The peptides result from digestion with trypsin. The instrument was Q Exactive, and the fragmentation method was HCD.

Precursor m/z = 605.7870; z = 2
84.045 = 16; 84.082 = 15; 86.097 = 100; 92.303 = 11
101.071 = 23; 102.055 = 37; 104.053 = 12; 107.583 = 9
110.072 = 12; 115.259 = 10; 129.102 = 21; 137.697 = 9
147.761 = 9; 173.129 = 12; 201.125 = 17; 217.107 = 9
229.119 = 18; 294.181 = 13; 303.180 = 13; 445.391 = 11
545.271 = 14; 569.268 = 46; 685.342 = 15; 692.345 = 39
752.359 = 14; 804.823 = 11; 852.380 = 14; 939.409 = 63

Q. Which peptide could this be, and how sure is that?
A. ASLSC(+57.02)FQNQR 99%

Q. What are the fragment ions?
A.
y2	303.18
y4	545.27
y5	692.35
y6	852.38
y7	939.41
internal-SL-CO	173.13
internal-SL	201.13
immonium Q-NH3	84.05
immonium L/I	86.10
immonium Q	101.07

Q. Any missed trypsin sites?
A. No missed cleavages.

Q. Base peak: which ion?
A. What appears at m/z 86.097 is immonium L/I, namely the immonium ion of leucine or isoleucine.

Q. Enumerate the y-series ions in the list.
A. y2, y4, y5, y6 and y7.